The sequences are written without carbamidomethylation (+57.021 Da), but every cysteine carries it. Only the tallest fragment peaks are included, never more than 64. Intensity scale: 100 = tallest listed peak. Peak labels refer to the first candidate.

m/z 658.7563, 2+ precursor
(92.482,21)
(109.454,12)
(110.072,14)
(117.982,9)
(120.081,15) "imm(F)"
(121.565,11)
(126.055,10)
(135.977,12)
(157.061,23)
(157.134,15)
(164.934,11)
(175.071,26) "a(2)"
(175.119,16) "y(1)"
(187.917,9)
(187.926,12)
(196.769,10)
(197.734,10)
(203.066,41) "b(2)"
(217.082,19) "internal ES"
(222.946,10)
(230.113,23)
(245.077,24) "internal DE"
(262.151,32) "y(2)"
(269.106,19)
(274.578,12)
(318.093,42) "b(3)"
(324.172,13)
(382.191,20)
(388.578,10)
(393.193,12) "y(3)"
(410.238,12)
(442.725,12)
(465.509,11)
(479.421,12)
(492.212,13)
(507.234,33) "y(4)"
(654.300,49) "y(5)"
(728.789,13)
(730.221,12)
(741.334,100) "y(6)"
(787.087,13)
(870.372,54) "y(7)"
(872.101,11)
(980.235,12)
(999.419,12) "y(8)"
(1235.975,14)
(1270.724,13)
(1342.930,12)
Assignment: SDDEESFNMSR (0.99)
PTMs: none | Monoisotopic mass: 1315.4987 Da | Precursor error: -0.5 ppm | Backbone bonds with an ion: 9 of 10 | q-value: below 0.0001 | Species: Dicentrarchus labrax | Measured neutral mass: 1315.498 Da

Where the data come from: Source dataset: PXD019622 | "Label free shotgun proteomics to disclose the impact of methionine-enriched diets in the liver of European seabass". This sample is of Dicentrarchus labrax origin. The sample: material: liver; time: 85 days of feeding. Proteolytic enzyme: trypsin. MS used: Q Exactive.